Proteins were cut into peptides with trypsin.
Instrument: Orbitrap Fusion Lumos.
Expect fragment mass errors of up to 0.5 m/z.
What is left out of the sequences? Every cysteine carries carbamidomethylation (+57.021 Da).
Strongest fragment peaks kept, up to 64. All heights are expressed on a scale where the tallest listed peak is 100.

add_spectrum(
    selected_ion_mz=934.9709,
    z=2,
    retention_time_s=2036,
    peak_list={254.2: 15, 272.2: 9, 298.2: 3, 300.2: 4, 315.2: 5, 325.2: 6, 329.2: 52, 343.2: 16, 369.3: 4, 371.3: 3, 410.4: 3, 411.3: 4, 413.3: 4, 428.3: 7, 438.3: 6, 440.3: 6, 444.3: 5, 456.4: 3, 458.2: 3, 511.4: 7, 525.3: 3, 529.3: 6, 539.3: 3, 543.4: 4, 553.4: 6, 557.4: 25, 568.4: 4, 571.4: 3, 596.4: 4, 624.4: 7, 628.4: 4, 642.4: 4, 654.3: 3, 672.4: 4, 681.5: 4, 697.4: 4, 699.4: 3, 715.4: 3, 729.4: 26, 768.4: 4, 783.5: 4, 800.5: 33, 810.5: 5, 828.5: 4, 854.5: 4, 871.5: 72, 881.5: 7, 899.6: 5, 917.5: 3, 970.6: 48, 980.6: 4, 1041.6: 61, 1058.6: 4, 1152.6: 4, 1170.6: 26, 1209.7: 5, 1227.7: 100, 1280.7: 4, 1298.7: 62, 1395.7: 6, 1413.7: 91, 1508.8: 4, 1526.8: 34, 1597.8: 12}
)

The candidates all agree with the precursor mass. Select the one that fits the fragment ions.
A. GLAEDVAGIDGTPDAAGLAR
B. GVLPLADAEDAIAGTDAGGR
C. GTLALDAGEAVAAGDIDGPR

Pick C, GTLALDAGEAVAAGDIDGPR.

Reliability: 0.99
Peak labels: 329.2: y3+ +GPR, 444.3: y4+ +D, 557.4: y5+ +I, 672.4: y6+ +D, 729.4: y7+ +G, 800.5: y8+ +A, 871.5: y9+ +A, 970.6: y10+ +V, 1041.6: y11+ +A, 1170.6: y12+ +E, 1227.7: y13+ +G, 1298.7: y14+ +A, 1413.7: y15+ +D, 1526.8: y16+ +L, 343.2: b4+, 456.4: b5+ +L, 571.4: b6+ +D, 642.4: b7+ +A, 699.4: b8+ +G, 828.5: b9+ +E, 899.6: b10+ +A, 539.3: y5-H2O+, 654.3: y6-H2O+, 783.5: y8-NH3+, 854.5: y9-NH3+, 1152.6: y12-H2O+, 1209.7: y13-H2O+, 1280.7: y14-H2O+, 1395.7: y15-H2O+, 1508.8: y16-H2O+, 325.2: b4-H2O+, 438.3: b5-H2O+, 553.4: b6-H2O+, 624.4: b7-H2O+, 681.5: b8-H2O+, 810.5: b9-H2O+, 881.5: b10-H2O+, 980.6: b11-H2O+, 315.2: a4+, 428.3: a5+, 543.4: a6+, 254.2: b3-H2O+ or y2-H2O+, 272.2: y2+ or b3+, 1597.8: y17+ or b18+